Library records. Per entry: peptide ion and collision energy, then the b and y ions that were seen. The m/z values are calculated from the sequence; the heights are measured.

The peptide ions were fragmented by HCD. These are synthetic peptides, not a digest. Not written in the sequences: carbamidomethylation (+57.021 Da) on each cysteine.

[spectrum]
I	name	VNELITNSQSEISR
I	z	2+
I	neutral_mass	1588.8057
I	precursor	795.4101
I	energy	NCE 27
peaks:
214.1186 / 27.10 = b(2)
262.1510 / 14.67 = y(2)
343.1612 / 61.33 = b(3)
375.2350 / 12.88 = y(3)
456.2453 / 42.38 = b(4)
806.4003 / 20.29 = y(7)
920.4432 / 28.20 = y(8)
1021.4909 / 100.00 = y(9)
1134.5750 / 47.27 = y(10)
1247.6591 / 11.77 = y(11)
1376.7015 / 10.15 = y(12)

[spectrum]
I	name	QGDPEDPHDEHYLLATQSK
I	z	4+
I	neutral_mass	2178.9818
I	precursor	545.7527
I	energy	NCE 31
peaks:
147.1128 / 10.50 = y(1)
186.0873 / 3.26 = b(2)
234.1448 / 8.36 = y(2)
301.1143 / 3.85 = b(3)
362.2034 / 3.49 = y(3)
463.2511 / 11.92 = y(4)
481.2405 / 9.17 = y(12)(3+)
513.5914 / 100.00 = y(13)(3+)
530.7929 / 4.30 = y(9)(2+)
534.2882 / 42.58 = y(5)
551.9338 / 5.47 = y(14)(3+)
560.7125 / 8.54 = b(10)(2+)
594.9479 / 5.38 = y(15)(3+)
627.2989 / 54.49 = y(16)(3+)
642.2366 / 8.61 = b(6)
647.3723 / 65.23 = y(6)
652.8277 / 8.55 = y(11)(2+)
721.3572 / 14.95 = y(12)(2+)
760.4564 / 21.83 = y(7)
769.8835 / 25.24 = y(13)(2+)
827.3970 / 4.63 = y(14)(2+)
891.9183 / 5.29 = y(15)(2+)
923.5197 / 8.64 = y(8)

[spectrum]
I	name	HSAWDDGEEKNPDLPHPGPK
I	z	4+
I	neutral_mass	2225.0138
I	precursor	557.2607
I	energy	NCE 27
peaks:
147.1128 / 11.21 = y(1)
225.0982 / 12.71 = b(2)
244.1656 / 12.19 = y(2)
268.1530 / 8.95 = y(5)(2+)
296.1353 / 9.34 = b(3)
301.1870 / 6.29 = y(3)
316.6794 / 43.21 = y(6)(2+)
373.2214 / 31.93 = y(7)(2+)
398.2398 / 37.38 = y(4)
479.2613 / 17.20 = y(9)(2+)
505.5914 / 23.35 = y(14)(3+)
535.2987 / 8.92 = y(5)
597.2416 / 16.67 = b(5)
610.2677 / 7.75 = b(16)(3+)
632.3515 / 70.80 = y(6)
635.2602 / 25.98 = b(11)(2+)
644.3025 / 7.82 = y(17)(3+)
664.8515 / 10.60 = y(12)(2+)
712.2686 / 17.38 = b(6)
741.3000 / 100.00 = b(13)(2+)
745.4355 / 8.93 = y(7)
757.8835 / 14.76 = y(14)(2+)
797.8420 / 9.48 = b(14)(2+)
898.3326 / 8.54 = b(8)
1027.3751 / 8.54 = b(9)

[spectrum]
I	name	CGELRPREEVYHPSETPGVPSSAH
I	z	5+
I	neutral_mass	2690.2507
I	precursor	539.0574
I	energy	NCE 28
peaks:
156.0768 / 32.52 = y(1)
227.1139 / 6.41 = y(2)
249.6190 / 100.00 = y(5)(2+)
314.1459 / 8.76 = y(3)
401.1779 / 31.37 = y(4)
435.2242 / 2.08 = b(7)(2+)
498.2307 / 67.19 = y(5)
509.5771 / 2.30 = b(12)(3+)
522.2512 / 3.44 = y(15)(3+)
534.7515 / 4.52 = y(11)(2+)
541.9280 / 1.61 = b(13)(3+)
564.2667 / 2.04 = b(9)(2+)
565.2654 / 5.95 = y(16)(3+)
570.9387 / 6.80 = b(14)(3+)
597.2991 / 2.69 = y(6)
608.2796 / 13.09 = y(17)(3+)
613.9529 / 15.08 = b(15)(3+)
647.6355 / 55.57 = b(16)(3+)
679.9864 / 6.63 = b(17)(3+)
695.3326 / 4.85 = b(11)(2+)
698.9936 / 86.23 = b(18)(3+)
713.3399 / 1.80 = b(6)
732.0164 / 1.96 = b(19)(3+)
751.3734 / 3.52 = y(8)
763.8621 / 44.02 = b(12)(2+)
764.3673 / 34.77 = b(20)(3+)
847.3945 / 1.69 = y(16)(2+)
855.9045 / 1.45 = b(14)(2+)
920.4258 / 9.00 = b(15)(2+)
970.9496 / 9.64 = b(16)(2+)
1047.9867 / 9.64 = b(18)(2+)